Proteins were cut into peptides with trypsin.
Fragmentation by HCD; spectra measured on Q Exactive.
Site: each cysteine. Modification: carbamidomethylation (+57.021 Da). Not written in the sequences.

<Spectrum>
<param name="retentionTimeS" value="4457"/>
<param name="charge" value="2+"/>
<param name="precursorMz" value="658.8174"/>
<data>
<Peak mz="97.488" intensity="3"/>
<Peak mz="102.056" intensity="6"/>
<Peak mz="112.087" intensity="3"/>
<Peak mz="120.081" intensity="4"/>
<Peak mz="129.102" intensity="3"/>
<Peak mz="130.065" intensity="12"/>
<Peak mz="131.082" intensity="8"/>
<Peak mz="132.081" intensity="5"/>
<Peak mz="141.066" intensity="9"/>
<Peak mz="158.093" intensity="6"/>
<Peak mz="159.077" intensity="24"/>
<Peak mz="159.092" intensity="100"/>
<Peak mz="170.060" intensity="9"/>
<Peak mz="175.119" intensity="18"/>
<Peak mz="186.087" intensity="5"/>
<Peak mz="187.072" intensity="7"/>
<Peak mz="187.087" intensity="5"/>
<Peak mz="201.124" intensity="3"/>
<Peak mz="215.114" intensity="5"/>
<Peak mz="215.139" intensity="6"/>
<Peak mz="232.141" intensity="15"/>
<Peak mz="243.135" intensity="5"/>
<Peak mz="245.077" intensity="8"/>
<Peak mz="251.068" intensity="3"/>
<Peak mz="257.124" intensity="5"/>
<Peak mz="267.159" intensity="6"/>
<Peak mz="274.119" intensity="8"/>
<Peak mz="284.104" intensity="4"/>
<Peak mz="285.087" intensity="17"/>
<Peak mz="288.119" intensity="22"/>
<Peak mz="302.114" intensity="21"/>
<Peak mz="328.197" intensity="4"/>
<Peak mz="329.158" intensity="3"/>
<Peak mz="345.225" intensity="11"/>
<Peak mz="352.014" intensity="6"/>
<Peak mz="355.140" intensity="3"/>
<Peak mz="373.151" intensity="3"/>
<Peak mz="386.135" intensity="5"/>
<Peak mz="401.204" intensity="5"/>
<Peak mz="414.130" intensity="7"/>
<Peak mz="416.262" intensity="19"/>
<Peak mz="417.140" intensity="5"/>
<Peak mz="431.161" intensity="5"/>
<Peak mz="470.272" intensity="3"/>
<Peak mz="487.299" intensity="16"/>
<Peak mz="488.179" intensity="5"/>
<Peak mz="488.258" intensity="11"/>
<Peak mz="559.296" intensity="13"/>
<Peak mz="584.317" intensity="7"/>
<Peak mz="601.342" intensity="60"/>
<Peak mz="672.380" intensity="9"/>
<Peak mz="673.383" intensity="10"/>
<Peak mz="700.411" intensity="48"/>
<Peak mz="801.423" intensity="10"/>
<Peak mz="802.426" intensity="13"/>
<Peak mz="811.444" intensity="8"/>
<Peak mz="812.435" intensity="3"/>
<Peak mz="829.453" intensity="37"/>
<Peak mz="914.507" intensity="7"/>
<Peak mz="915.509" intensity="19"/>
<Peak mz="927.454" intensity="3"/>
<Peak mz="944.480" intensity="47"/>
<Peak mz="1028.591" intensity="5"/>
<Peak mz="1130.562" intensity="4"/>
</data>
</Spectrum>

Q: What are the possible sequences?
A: ADWDEVNAALGR 0.99

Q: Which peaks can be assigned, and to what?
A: {"175.12": "y1 +R", "232.14": "y2 +G", "345.23": "y3 +L", "416.26": "y4 +A", "487.30": "y5 +A", "601.34": "y6 +N", "700.41": "y7 +V", "829.45": "y8 +E", "944.48": "y9 +D", "1130.56": "y10 +W", "187.07": "b2 +AD", "373.15": "b3 +W", "488.18": "b4 +D", "158.09": "y1-NH3", "215.11": "y2-NH3", "328.20": "y3-NH3", "470.27": "y5-NH3", "584.32": "y6-NH3", "811.44": "y8-H2O", "927.45": "y9-NH3", "355.14": "b3-H2O", "159.08": "a2", "186.09": "NA internal", "245.08": "DE internal", "257.12": "NAA internal", "274.12": "DW-CO internal", "302.11": "DW internal", "417.14": "DWD internal", "102.06": "immonium E", "112.09": "immonium R-NH3", "159.09": "immonium W"}

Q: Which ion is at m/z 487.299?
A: The ion observed at m/z 487.299 is y5. It represents the last 5 residues (AALGR), charge 1+.

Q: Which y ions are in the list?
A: y1, y2, y3, y4, y5, y6, y7, y8, y9 and y10.

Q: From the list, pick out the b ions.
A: b2, b3 and b4.

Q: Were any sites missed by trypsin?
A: No.